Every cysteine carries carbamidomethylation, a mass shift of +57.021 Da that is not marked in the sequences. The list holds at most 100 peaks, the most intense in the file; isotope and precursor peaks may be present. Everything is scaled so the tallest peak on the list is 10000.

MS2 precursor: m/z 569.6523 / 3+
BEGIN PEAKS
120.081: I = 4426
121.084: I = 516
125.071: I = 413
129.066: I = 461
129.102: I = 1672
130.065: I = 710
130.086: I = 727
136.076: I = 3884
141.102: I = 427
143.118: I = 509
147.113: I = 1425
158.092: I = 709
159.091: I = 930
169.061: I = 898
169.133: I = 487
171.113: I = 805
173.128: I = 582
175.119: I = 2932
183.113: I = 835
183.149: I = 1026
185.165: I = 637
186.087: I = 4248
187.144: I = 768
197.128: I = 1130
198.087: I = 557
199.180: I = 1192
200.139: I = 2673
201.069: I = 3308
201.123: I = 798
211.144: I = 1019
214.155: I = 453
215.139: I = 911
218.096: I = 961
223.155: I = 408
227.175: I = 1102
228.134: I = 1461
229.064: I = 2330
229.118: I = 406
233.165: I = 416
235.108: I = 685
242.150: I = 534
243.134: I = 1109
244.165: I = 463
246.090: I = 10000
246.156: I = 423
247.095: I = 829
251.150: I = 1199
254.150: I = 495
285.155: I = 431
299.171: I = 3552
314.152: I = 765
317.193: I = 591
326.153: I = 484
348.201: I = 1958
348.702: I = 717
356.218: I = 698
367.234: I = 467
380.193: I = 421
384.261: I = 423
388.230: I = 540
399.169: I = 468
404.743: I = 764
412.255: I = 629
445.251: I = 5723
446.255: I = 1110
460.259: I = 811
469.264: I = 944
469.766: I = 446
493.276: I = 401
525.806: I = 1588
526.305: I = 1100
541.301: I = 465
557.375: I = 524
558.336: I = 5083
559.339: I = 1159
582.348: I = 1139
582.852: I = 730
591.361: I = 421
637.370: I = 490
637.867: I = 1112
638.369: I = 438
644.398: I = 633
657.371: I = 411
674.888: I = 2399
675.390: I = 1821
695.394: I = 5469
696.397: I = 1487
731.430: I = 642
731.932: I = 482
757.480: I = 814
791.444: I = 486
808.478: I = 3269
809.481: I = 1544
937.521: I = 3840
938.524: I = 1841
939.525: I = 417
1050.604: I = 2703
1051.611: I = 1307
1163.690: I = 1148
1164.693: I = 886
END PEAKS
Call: MNIGQLLELHLGAAAR
Confidence: 99%
Not ruled out: none in contention
Mods: none | Molecular formula: C74H127N23O21S | Precursor mass error: +3.1 ppm | Explained intensity: 73% | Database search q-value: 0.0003 | Observed mass: 1705.935 Da | Residues whose order the peaks leave open: M1-N2, G4-Q5
Fragment matches: 129.07 int GA, 143.12 int IG-CO, 158.09 y(1)-NH3+, 171.11 int IG, 175.12 y(1)+, 186.09 int GQ, 199.18 int LL-CO, 200.14 int NI-CO, 214.16 int QL-CO, 215.14 int LE-CO, 218.10 a(2)+, 223.16 int LH-CO, 227.18 int LL, 228.13 int NI, 229.06 b(2)-NH3+, 242.15 int QL, 243.13 int LE, 246.09 b(2)+, 246.16 y(2)+, 247.10 b(2)+ iso1, 251.15 int LH, 285.16 int NIG, 299.17 int IGQ, 317.19 y(3)+, 348.20 y(7)++, 348.70 y(7)++ iso1, 356.22 int LLE, 380.19 int ELH, 388.23 y(4)+, 399.17 b(4)-NH3+, 404.74 y(8)++, 412.26 int IGQL, 445.25 y(5)+, 446.26 y(5)+ iso1, 460.26 y(9)-H2O++, 469.26 y(9)++, 469.77 y(9)++ iso1, 493.28 int LELH, 525.81 y(10)++, 526.31 y(10)++ iso1, 558.34 y(6)+, 559.34 y(6)+ iso1, 582.35 y(11)++, 582.85 y(11)++ iso1, 637.37 y(12)-H2O++, 637.87 y(12)-NH3++, 638.37 y(12)-NH3++ iso1, 674.89 y(13)++, 675.39 y(13)++ iso1, 695.39 y(7)+, 696.40 y(7)+ iso1, 731.43 y(14)++, 731.93 y(14)++ iso1, 808.48 y(8)+, 809.48 y(8)+ iso1, 937.52 y(9)+, 938.52 y(9)+ iso1, 939.53 y(9)+ iso2, 1050.60 y(10)+, 1051.61 y(10)+ iso1, 1163.69 y(11)+, 1164.69 y(11)+ iso1

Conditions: The peptides result from digestion with trypsin. Tandem mass spectra were obtained on Q Exactive by means of HCD fragmentation.